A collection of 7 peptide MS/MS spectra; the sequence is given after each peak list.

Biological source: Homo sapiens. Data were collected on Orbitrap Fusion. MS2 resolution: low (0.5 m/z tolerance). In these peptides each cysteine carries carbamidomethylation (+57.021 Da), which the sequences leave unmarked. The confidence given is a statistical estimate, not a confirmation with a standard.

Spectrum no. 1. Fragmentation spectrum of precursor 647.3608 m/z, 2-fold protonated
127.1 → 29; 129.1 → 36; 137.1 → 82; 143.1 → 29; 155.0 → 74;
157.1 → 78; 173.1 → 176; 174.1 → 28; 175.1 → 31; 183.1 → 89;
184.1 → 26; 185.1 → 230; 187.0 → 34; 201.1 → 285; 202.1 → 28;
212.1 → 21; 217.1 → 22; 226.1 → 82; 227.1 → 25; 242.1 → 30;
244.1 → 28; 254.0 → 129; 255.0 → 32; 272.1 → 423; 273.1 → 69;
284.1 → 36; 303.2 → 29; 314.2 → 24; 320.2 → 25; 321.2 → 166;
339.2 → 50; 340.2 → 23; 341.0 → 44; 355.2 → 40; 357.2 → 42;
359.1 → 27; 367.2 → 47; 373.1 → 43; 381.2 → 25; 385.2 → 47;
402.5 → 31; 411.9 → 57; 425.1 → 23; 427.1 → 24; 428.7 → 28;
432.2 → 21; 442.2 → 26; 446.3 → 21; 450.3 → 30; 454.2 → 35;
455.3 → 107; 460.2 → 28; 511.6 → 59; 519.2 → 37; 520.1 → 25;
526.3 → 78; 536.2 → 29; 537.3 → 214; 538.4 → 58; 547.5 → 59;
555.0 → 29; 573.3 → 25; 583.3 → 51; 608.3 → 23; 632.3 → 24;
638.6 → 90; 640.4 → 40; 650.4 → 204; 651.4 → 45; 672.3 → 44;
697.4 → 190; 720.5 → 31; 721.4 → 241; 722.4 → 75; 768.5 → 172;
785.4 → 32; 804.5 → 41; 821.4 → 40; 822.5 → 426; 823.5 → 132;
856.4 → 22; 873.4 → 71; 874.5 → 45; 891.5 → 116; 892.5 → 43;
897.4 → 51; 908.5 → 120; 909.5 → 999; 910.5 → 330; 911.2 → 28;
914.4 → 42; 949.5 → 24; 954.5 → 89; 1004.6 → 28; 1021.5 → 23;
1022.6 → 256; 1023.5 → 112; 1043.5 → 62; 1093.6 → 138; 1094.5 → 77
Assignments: y1 (185.1); y2 (321.2); y3 (450.3); y4 (537.3); y5 (650.4); y6 (721.4); y7 (822.5); y8 (909.5); y8(2+) (455.3); y9 (1022.6); y10 (1093.6); b2 (201.1); b3 (272.1); b4 (385.2); b6 (573.3); y2-18 (303.2); y3-18 (432.2); y5-18 (632.3); y7-18 (804.5); y8-18 (891.5); y9-18 (1004.6); b2-18 (183.1); b3-18 (254.0); b4-18 (367.2); b5-18 (454.2); a2 (173.1); a3 (244.1); a4 (357.2); parent-18(2+) (638.6); y4 isotope (538.4); y5 isotope (651.4); y6 isotope (722.4); y7 isotope (823.5); y8 isotope (910.5); y9 isotope (1023.5); y10 isotope (1094.5)
Hits:
#1 EAALSTALSEK(+8)R(+10) (confidence 0.99)
Molecular formula: C41[13C]12H94N10[15N]6O20
Intensity explained: 66%
Backbone bonds with an ion: 10 of 11

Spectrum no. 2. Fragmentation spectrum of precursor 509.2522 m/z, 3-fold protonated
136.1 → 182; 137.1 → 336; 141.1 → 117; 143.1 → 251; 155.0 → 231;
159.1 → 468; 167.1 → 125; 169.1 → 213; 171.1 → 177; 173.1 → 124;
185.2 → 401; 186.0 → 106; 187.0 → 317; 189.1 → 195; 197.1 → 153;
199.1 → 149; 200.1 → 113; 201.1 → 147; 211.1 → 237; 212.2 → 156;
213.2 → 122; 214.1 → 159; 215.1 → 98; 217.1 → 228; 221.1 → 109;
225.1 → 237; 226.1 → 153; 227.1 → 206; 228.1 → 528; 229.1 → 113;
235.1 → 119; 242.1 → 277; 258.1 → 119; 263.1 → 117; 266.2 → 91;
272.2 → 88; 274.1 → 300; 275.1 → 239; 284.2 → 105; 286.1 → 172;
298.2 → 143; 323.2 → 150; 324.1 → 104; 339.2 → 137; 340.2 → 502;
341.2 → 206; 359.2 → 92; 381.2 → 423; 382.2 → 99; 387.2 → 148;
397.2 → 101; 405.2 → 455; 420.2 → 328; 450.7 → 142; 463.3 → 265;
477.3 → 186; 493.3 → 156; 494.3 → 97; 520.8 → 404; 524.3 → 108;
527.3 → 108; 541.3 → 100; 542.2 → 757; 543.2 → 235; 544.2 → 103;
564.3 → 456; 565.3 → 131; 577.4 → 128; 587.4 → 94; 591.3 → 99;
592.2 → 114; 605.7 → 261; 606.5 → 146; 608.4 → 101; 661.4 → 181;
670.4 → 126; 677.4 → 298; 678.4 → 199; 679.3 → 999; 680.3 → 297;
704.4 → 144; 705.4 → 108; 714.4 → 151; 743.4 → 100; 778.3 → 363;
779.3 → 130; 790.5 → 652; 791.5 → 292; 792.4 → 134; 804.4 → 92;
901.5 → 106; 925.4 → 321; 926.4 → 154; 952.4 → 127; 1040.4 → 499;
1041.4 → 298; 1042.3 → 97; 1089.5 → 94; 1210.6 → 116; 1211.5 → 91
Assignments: y1 (185.2); y2 (242.1); y3 (405.2); y4 (542.2); y5 (679.3); y5(2+) (340.2); y6 (778.3); y7 (925.4); y7(2+) (463.3); y8 (1040.4); y8(2+) (520.8); y9(2+) (577.4); y10 (1210.6); y10(2+) (605.7); y11(2+) (670.4); b2 (187.0); y1-18 (167.1); y2-17 (225.1); y3-18 (387.2); y4-18 (524.3); b2-18 (169.1); a2 (159.1); immonium Y (136.1); y4 isotope (543.2); y5 isotope (680.3); y6 isotope (779.3); y7 isotope (926.4); y8 isotope (1041.4); y10 isotope (1211.5)
Hits:
#1 VSEGIDFVHHYGR(+10) (confidence 0.99)
Molecular formula: C62[13C]6H98N16[15N]4O20
Intensity explained: 42%
Backbone bonds with an ion: 11 of 12

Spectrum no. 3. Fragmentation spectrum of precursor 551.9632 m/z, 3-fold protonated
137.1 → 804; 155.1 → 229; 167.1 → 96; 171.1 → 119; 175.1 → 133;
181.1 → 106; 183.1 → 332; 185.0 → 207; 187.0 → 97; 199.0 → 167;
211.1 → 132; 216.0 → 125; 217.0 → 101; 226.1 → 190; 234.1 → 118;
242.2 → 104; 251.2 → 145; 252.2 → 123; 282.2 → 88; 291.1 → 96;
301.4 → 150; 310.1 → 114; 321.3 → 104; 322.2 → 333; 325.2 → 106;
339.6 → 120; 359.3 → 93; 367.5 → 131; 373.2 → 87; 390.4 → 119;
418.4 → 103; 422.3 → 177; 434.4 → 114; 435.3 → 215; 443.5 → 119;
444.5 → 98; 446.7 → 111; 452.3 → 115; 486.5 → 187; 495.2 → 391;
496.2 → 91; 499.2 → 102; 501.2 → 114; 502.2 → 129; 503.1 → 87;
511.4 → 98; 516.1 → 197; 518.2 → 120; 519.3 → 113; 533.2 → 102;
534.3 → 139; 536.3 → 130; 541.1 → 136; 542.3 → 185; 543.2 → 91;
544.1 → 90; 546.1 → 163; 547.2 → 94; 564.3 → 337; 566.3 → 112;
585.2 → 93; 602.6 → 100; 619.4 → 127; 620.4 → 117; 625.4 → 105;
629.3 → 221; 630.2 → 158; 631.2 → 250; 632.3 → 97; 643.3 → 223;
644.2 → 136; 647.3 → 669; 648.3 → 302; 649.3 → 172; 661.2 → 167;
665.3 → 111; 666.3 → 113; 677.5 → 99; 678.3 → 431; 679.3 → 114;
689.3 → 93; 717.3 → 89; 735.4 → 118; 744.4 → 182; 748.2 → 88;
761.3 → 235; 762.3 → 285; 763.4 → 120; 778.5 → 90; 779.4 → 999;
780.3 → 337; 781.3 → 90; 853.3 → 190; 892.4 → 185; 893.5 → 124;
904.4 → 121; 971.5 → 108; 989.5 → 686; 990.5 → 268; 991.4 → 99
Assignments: y1 (155.1); y2 (321.3); y3 (435.3); y4 (564.3); y5 (678.3); y6 (779.4); y7 (892.4); y7(2+) (446.7); y8 (989.5); y8(2+) (495.2); y11(2+) (677.5); b6 (665.3); b7 (762.3); y1-18 (137.1); y5-17 (661.2); b6-18 (647.3); a2 (216.0); b6-18 isotope (648.3); y5 isotope (679.3); b7 isotope (763.4); y6 isotope (780.3); y7 isotope (893.5); y8 isotope (990.5)
Hits:
#1 ENGDK(+8)IPITNENR(+10)K(+8) (confidence 0.99)
Molecular formula: C49[13C]18H114N14[15N]8O25
Intensity explained: 41%
Backbone bonds with an ion: 9 of 13

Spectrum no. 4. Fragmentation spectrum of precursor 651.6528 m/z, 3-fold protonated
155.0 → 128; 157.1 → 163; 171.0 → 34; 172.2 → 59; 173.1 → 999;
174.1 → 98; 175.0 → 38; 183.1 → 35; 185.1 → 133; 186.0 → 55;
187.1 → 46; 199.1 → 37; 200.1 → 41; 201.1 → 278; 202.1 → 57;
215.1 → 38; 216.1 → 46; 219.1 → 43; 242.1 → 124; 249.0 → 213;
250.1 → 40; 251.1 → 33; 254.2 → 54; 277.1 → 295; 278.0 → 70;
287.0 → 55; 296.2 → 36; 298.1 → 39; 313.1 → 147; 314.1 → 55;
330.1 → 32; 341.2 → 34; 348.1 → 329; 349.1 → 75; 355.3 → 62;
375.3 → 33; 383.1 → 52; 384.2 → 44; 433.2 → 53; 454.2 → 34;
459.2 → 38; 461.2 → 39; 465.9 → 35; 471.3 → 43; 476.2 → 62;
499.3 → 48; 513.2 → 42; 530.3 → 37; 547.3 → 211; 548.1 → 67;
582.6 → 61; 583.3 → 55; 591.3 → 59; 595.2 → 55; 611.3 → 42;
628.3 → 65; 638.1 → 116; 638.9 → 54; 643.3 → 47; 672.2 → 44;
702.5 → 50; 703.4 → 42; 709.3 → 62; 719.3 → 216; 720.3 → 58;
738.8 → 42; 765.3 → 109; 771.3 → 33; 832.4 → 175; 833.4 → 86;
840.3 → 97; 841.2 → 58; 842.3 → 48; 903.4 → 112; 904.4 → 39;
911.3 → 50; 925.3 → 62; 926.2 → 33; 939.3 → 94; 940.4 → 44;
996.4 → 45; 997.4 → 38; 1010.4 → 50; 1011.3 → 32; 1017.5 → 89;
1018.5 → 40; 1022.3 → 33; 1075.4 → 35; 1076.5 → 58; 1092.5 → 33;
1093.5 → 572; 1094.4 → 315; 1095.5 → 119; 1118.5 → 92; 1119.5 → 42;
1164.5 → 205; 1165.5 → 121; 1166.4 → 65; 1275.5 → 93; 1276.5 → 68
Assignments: y1 (155.0); y2 (254.2); y4 (499.3); y5 (628.3); y6 (765.3); y7 (925.3); y8 (996.4); y9 (1093.5); y9(2+) (547.3); y10 (1164.5); y13(2+) (738.8); b2 (201.1); b3 (348.1); y5-17 (611.3); y11-17 (1275.5); b2-18 (183.1); b3-18 (330.1); b6-18 (643.3); a2 (173.1); b13-17(2+) or b13-18(2+) (719.3); y7 isotope (926.2); y9 isotope (1094.4); y10 isotope (1165.5); y11-17 isotope (1276.5)
Hits:
#1 TVFEALQAPACHENMVK(+8) (confidence 0.99)
Molecular formula: C78[13C]6H133N21[15N]2O26S2
Intensity explained: 45%
Backbone bonds with an ion: 12 of 16

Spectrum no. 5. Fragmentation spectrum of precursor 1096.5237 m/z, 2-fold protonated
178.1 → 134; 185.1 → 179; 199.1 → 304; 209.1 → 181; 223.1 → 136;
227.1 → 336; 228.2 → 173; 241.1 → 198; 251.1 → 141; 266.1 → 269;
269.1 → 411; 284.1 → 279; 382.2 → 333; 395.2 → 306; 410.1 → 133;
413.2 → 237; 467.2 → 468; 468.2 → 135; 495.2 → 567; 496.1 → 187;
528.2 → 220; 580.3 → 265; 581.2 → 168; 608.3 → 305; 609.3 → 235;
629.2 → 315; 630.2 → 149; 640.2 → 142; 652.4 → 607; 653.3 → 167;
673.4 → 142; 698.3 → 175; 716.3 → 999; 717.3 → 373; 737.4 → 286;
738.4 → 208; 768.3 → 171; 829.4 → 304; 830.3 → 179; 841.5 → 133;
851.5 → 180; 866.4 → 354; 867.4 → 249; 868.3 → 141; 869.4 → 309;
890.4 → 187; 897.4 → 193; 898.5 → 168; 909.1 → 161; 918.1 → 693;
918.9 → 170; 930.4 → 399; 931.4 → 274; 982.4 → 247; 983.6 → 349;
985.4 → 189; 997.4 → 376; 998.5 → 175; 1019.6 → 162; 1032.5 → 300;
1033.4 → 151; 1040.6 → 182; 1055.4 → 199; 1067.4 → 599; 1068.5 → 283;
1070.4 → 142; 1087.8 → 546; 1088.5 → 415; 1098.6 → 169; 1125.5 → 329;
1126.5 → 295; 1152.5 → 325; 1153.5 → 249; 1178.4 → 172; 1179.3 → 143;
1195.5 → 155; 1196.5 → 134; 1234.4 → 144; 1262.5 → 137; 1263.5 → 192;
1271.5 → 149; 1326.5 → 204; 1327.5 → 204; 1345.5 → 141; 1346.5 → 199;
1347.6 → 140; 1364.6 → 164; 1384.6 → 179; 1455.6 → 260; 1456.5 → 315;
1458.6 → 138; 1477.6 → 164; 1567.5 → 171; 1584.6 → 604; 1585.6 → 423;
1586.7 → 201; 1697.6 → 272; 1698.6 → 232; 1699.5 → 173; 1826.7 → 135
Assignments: y2 (284.1); y3 (413.2); y4 (528.2); y5 (629.2); y6 (716.3); y7 (829.4); y8 (930.4); y9 (1067.4); y10 (1195.5); y11 (1326.5); y12 (1455.6); y13 (1584.6); y14 (1697.6); y15(2+) (918.1); y16(2+) (983.6); b2 (227.1); b4 (495.2); b5 (608.3); b6 (737.4); b7 (866.4); b8 (997.4); b9 (1125.5); b10 (1262.5); b15(2+) (890.4); y2-18 (266.1); y6-18 (698.3); b2-18 (209.1); b11-17 (1346.5); b12-18 (1458.6); a2 (199.1); a4 (467.2); a5 (580.3); parent-18(2+) (1087.8); b4 isotope (496.1); y5 isotope (630.2); y6 isotope (717.3); y7 isotope (830.3); b7 isotope (867.4); y8 isotope (931.4); b8 isotope (998.5); y9 isotope (1068.5); b9 isotope (1126.5); y10 isotope (1196.5); y11 isotope (1327.5); b11-17 isotope (1347.6); y13 isotope (1585.6); y14 isotope (1698.6)
Hits:
#1 LLMHLEEMQHTISTDEEK(+8) (confidence 0.99)
Molecular formula: C86[13C]6H150N22[15N]2O33S2
Intensity explained: 58%
Backbone bonds with an ion: 15 of 17

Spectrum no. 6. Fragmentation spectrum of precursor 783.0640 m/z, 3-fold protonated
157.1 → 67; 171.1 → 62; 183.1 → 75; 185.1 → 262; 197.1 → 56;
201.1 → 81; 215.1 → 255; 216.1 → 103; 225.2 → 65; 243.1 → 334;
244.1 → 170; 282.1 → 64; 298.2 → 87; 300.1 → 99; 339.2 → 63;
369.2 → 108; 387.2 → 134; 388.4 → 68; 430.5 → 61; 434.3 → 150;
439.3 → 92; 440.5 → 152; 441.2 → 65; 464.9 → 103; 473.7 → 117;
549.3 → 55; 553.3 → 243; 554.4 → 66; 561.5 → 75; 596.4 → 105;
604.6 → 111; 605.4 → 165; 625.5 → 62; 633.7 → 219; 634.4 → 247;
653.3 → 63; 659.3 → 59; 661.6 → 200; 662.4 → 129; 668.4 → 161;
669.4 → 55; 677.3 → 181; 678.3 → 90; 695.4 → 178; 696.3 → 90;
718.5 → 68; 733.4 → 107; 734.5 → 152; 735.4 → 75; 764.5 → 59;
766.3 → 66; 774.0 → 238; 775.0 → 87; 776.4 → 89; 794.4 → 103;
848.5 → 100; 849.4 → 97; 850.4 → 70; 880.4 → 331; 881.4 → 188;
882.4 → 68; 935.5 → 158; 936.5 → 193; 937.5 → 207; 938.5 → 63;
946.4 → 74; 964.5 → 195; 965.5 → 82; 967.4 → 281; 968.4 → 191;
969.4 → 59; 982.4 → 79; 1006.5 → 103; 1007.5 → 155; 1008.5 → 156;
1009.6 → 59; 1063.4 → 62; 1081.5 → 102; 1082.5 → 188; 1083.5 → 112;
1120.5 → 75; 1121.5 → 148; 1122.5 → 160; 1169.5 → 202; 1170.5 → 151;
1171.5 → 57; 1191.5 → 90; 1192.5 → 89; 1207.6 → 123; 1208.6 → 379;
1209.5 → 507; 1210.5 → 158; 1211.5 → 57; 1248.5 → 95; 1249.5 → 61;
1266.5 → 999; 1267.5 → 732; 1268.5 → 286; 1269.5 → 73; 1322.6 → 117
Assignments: y1 (185.1); y2 (298.2); y3 (369.2); y5 (553.3); y6 (668.4); y8 (880.4); y9 (967.4); y10 (1082.5); y11 (1169.5); y12 (1266.5); b7 (695.4); b8 (794.4); b10 (982.4); b11 (1081.5); b15(2+) (734.5); b7-18 (677.3); b10-18 (964.5); b11-18 (1063.4); b16-18(2+) (774.0); y12(2+) or b13(2+) (633.7); y5 isotope (554.4); y6 isotope (669.4); b7 isotope (696.3); y8 isotope (881.4); y9 isotope (968.4); y10 isotope (1083.5); y11 isotope (1170.5); y12 isotope (1267.5)
Hits:
#1 EDK(+8)GTGVVTSVPSDSPDDIAALR(+10) (confidence 0.98)
Molecular formula: C85[13C]12H161N21[15N]6O39
Intensity explained: 41%
Backbone bonds with an ion: 13 of 22

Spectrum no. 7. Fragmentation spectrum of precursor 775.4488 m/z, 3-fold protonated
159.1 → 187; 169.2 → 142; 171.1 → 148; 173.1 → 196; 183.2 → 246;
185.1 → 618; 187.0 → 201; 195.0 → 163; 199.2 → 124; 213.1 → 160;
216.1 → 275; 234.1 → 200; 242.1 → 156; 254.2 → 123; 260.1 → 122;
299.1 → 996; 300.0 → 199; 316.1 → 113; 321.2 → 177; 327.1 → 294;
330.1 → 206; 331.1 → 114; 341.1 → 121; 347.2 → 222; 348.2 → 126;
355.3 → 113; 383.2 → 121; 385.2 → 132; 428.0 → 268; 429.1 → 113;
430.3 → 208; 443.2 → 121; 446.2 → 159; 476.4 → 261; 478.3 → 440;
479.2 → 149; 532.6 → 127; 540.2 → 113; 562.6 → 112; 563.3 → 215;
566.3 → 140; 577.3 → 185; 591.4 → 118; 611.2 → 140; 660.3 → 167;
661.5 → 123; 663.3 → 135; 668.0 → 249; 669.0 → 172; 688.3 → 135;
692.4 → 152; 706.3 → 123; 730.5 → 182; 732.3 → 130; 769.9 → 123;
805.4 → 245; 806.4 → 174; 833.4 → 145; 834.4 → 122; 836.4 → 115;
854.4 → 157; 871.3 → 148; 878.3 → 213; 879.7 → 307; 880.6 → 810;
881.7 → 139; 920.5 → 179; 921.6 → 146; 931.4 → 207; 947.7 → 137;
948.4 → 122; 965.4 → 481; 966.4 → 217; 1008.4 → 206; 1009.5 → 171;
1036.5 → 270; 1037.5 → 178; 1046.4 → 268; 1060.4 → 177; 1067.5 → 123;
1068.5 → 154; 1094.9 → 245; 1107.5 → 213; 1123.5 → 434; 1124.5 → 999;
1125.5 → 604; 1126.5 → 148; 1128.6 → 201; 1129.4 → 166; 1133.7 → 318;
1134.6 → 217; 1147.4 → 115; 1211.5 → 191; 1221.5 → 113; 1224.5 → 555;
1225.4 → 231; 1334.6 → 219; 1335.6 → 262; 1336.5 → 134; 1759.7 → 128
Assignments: y1 (185.1); y2 (321.2); y4 (563.3); y5 (692.4); y6 (805.4); y7 (920.5); y8 (1067.5); y9 (1124.5); y11 (1334.6); y11(2+) (668.0); y12(2+) (732.3); y15(2+) (879.7); y16(2+) (948.4); y18(2+) (1046.4); y19(2+) (1094.9); b2 (234.1); b4 (430.3); b5 (566.3); b6 (663.3); y9-17 (1107.5); b2-18 or b4(2+) (216.1); y9 isotope (1125.5)
Hits:
#1 K(+8)PPVK(+8)PPTEPIGFDLEIEK(+8)R(+10) (confidence 0.99)
Molecular formula: C82[13C]24H172N16[15N]10O30
Intensity explained: 28%
Backbone bonds with an ion: 15 of 19